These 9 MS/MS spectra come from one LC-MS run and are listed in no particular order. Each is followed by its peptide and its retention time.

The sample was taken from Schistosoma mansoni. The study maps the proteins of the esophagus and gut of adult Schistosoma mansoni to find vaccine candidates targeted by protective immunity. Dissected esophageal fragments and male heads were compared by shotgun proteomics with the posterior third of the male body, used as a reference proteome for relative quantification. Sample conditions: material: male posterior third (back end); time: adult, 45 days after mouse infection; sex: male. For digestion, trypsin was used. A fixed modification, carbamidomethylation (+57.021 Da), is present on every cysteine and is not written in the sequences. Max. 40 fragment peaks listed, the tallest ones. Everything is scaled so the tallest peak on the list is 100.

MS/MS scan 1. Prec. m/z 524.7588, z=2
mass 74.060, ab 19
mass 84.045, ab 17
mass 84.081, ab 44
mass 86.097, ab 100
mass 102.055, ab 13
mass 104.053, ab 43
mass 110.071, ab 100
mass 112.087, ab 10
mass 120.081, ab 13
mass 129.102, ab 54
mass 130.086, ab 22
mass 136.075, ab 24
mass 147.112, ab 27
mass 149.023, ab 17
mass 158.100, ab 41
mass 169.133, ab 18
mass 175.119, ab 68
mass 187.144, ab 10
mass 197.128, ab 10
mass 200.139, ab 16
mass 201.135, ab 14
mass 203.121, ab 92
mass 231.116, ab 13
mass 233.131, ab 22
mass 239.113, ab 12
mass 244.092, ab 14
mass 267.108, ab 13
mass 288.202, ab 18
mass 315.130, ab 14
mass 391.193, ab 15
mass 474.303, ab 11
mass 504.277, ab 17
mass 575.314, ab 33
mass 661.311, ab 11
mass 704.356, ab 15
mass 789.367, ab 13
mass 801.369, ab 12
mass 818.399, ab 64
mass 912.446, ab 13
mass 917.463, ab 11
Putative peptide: MVNEALSER, probability 99%
Peak identities: [(175.119, "y1"), (391.193, "y3"), (504.277, "y4"), (575.314, "y5"), (704.356, "y6"), (818.399, "y7"), (917.463, "y8"), (231.116, "b2"), (801.369, "y7-NH3"), (203.121, "a2"), (244.092, "int. NE"), (315.130, "int. NEA"), (84.045, "Imm-E-H2O"), (86.097, "Imm-L/I"), (102.055, "Imm-E"), (104.053, "Imm-M"), (112.087, "Imm-R-NH3")]
RT: 31.1 min

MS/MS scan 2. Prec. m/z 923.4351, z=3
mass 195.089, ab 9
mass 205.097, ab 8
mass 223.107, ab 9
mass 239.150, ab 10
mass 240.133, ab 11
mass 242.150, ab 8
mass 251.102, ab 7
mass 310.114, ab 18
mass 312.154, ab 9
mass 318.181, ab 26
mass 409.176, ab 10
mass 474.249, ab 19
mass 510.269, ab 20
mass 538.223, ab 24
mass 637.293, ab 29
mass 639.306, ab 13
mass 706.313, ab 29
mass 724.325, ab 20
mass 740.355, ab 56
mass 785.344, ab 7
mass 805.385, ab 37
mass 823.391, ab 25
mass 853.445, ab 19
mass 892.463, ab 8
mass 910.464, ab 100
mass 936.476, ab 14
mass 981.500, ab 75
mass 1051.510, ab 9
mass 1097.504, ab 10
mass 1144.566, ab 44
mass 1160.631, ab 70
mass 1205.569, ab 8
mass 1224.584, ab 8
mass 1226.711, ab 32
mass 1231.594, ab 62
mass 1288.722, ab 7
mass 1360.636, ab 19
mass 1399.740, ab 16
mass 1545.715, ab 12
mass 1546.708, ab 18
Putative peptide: GHDVEVSVLDTAGQESYAGITETAYR, probability 99%
Peak identities: [(510.269, "y4"), (639.306, "y5"), (740.355, "y6"), (853.445, "y7"), (910.464, "y8"), (981.500, "y9"), (1144.566, "y10"), (1231.594, "y11"), (1360.636, "y12"), (1545.715, "y14"), (195.089, "b2"), (310.114, "b3"), (409.176, "b4"), (205.097, "b4²⁺"), (538.223, "b5"), (637.293, "b6"), (724.325, "b7"), (823.391, "b8"), (936.476, "b9"), (1051.510, "b10"), (892.463, "y8-H2O"), (706.313, "b7-H2O"), (805.385, "b8-H2O"), (1205.569, "b12-H2O"), (223.107, "int. SY-CO"), (242.150, "int. AGI"), (251.102, "int. SY"), (1546.708, "y14 13C")]
RT: 132.9 min

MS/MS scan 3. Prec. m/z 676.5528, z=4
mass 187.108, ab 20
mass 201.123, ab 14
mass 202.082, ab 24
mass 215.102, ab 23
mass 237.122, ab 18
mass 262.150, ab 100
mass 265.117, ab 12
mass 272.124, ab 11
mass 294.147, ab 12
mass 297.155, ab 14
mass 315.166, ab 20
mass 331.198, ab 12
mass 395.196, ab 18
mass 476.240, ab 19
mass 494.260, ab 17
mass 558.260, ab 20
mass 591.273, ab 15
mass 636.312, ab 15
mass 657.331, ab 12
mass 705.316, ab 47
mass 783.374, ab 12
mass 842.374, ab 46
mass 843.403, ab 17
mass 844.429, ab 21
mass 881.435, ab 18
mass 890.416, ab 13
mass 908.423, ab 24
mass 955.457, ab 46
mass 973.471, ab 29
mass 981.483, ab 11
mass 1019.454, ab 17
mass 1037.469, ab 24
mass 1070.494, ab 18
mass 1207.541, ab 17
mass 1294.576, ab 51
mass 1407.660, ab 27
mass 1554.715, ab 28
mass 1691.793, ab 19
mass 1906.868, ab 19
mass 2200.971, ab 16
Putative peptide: VDSTTYEESHFISHDIHNDVDSR, probability 99%
Peak identities: [(262.150, "y2"), (591.273, "y5"), (705.316, "y6"), (842.374, "y7"), (955.457, "y8"), (1070.494, "y9"), (1207.541, "y10"), (1294.576, "y11"), (1407.660, "y12"), (1554.715, "y13"), (1691.793, "y14"), (215.102, "b2"), (187.108, "a2"), (201.123, "int. IS"), (237.122, "int. TY-CO"), (265.117, "int. TY")]
RT: 76.5 min

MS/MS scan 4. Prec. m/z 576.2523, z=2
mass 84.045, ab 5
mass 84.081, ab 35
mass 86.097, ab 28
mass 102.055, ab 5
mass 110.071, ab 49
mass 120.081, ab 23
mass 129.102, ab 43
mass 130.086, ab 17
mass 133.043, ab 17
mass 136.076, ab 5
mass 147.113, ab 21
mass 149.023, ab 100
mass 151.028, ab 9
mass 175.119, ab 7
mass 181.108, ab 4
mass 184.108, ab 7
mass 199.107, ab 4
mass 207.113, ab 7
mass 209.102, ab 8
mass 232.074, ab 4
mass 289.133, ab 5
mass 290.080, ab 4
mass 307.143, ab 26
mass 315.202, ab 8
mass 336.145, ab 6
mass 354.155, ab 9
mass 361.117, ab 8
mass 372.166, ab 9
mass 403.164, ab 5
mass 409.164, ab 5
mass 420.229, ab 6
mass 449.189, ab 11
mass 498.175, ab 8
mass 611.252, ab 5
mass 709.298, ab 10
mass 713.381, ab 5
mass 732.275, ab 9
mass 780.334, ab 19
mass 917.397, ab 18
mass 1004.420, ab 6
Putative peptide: FSHACELCK, probability 99%
Peak identities: [(147.113, "y1"), (307.143, "y2"), (420.229, "y3"), (709.298, "y5"), (780.334, "y6"), (917.397, "y7"), (1004.420, "y8"), (372.166, "b3"), (732.275, "b6"), (129.102, "y1-H2O"), (130.086, "y1-NH3"), (289.133, "y2-H2O"), (354.155, "b3-H2O"), (207.113, "a2"), (181.108, "int. HA-CO"), (209.102, "int. HA"), (232.074, "int. AC"), (290.080, "int. CE"), (361.117, "int. ACE"), (403.164, "int. CEL"), (498.175, "int. HACE"), (84.045, "Imm-E-H2O"), (84.081, "Imm-K-NH3"), (86.097, "Imm-L/I"), (102.055, "Imm-E"), (110.071, "Imm-H"), (120.081, "Imm-F"), (133.043, "Imm-C(cam)")]
RT: 19.6 min

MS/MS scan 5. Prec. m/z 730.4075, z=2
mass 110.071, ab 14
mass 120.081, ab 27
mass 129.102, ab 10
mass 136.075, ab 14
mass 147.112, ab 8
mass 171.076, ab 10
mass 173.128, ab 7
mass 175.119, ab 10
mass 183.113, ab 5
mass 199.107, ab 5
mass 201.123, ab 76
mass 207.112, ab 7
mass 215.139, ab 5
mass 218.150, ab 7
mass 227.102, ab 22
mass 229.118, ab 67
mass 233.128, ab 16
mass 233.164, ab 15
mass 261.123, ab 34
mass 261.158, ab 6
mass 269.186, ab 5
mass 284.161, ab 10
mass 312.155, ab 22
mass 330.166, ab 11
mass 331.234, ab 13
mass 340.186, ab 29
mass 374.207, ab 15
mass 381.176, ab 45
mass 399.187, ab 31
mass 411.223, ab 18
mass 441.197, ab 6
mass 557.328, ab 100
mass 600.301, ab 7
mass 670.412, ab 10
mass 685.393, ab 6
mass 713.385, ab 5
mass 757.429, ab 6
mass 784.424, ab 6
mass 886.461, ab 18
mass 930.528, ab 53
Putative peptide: DLTSIPYIPELAK, probability 99%
Peak identities: [(147.112, "y1"), (218.150, "y2"), (331.234, "y3"), (557.328, "y5"), (670.412, "y6"), (930.528, "y8"), (229.118, "b2"), (330.166, "b3"), (129.102, "y1-H2O"), (312.155, "b3-H2O"), (399.187, "b4-H2O"), (201.123, "a2"), (199.107, "int. PE-CO"), (215.139, "int. LT"), (227.102, "int. PE"), (233.128, "int. PY-CO"), (261.123, "int. PY"), (340.186, "int. IPE"), (374.207, "int. IPY"), (411.223, "int. PELA"), (600.301, "int. PYIPE"), (713.385, "int. PYIPEL"), (136.075, "Imm-Y")]
RT: 159.9 min

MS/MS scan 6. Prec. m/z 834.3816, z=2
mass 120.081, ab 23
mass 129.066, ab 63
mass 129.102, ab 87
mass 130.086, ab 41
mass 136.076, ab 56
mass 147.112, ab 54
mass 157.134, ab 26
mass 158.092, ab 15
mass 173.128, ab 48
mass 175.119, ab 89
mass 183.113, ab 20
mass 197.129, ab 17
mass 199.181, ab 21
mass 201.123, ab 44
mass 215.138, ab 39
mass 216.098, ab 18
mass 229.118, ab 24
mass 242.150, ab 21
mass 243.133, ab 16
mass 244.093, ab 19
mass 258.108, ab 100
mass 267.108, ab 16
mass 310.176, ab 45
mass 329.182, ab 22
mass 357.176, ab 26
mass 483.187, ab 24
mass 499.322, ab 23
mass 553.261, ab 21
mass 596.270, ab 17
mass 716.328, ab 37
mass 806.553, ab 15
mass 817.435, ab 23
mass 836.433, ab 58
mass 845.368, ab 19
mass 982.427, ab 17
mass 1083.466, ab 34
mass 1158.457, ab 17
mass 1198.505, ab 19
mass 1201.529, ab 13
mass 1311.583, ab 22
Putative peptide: GAEVLDTHEYNEYK, probability 99%
Peak identities: [(147.112, "y1"), (310.176, "y2"), (553.261, "y4"), (716.328, "y5"), (845.368, "y6"), (982.427, "y7"), (1083.466, "y8"), (1198.505, "y9"), (1311.583, "y10"), (129.066, "b2"), (258.108, "b3"), (357.176, "b4"), (129.102, "y1-H2O"), (130.086, "y1-NH3"), (329.182, "a4"), (201.123, "int. EV-CO"), (216.098, "int. NE-CO"), (229.118, "int. EV"), (244.093, "int. NE"), (267.108, "int. HE"), (136.076, "Imm-Y")]
RT: 60.0 min

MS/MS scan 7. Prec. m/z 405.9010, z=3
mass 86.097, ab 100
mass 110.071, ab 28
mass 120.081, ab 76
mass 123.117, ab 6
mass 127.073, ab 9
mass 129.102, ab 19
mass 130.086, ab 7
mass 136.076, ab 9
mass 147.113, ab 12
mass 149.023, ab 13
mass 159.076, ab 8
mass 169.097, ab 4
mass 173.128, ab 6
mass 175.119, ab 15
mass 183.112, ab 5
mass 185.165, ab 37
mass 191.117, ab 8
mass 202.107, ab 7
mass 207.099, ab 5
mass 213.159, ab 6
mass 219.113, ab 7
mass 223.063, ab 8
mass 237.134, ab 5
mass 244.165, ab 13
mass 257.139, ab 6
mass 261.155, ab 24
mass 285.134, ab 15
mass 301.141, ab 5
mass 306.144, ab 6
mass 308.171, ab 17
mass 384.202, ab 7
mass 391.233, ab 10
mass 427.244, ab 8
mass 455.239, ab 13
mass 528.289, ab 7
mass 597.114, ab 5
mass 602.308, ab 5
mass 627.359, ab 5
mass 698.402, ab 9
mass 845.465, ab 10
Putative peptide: VLSAFAVHFPK, probability 99%
Peak identities: [(147.113, "y1"), (244.165, "y2"), (391.233, "y3"), (528.289, "y4"), (627.359, "y5"), (698.402, "y6"), (845.465, "y7"), (213.159, "b2"), (129.102, "y1-H2O"), (130.086, "y1-NH3"), (185.165, "a2"), (159.076, "int. SA"), (191.117, "int. AF-CO"), (219.113, "int. AF"), (237.134, "int. VH"), (257.139, "int. HF-CO"), (285.134, "int. HF"), (306.144, "int. SAF"), (308.171, "int. AVH"), (384.202, "int. VHF"), (455.239, "int. FAVH"), (86.097, "Imm-L/I"), (110.071, "Imm-H"), (120.081, "Imm-F")]
RT: 100.3 min

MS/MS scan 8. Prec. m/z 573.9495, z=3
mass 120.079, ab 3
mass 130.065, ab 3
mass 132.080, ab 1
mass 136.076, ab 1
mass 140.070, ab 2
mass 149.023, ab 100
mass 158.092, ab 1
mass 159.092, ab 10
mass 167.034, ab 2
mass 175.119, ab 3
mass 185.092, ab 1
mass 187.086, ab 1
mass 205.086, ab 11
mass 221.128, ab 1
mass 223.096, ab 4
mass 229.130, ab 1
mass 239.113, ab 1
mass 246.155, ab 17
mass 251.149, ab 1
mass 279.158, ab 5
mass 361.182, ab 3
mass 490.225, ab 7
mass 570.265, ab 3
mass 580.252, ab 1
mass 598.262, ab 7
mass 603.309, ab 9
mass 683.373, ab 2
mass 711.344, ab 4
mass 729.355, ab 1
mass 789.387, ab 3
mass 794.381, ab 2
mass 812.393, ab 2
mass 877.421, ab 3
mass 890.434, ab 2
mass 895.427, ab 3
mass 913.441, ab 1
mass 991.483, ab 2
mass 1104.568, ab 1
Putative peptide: ETFTHLTTWLEDAR, probability 99%
Peak identities: [(175.119, "y1"), (246.155, "y2"), (361.182, "y3"), (490.225, "y4"), (603.309, "y5"), (789.387, "y6"), (890.434, "y7"), (991.483, "y8"), (1104.568, "y9"), (729.355, "b6"), (158.092, "y1-NH3"), (229.130, "y2-NH3"), (598.262, "b5-H2O"), (711.344, "b6-H2O"), (812.393, "b7-H2O"), (913.441, "b8-H2O"), (120.079, "Imm-F"), (159.092, "Imm-W")]
RT: 132.1 min

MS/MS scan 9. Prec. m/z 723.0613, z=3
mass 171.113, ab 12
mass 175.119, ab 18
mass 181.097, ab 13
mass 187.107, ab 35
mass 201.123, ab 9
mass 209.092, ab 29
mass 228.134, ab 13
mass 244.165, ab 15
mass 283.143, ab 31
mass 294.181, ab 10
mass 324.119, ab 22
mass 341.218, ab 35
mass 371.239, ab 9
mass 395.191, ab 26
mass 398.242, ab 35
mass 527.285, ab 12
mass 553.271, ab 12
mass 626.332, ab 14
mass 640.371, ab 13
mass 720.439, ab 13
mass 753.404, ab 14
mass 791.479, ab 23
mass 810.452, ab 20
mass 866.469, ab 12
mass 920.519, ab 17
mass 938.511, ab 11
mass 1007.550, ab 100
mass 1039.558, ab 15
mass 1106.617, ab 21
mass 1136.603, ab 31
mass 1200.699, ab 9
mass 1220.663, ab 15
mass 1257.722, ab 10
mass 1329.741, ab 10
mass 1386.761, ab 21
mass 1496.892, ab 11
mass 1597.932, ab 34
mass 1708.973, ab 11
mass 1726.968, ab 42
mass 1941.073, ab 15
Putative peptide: EPDVETYRPLTLLLEGPPK, probability 99%
Peak identities: [(244.165, "y2"), (341.218, "y3"), (171.113, "y3²⁺"), (398.242, "y4"), (527.285, "y5"), (640.371, "y6"), (1496.892, "y13"), (1597.932, "y14"), (1726.968, "y15"), (1941.073, "y17"), (1708.973, "y15-H2O"), (209.092, "b2-H2O"), (324.119, "b3-H2O")]
RT: 157.6 min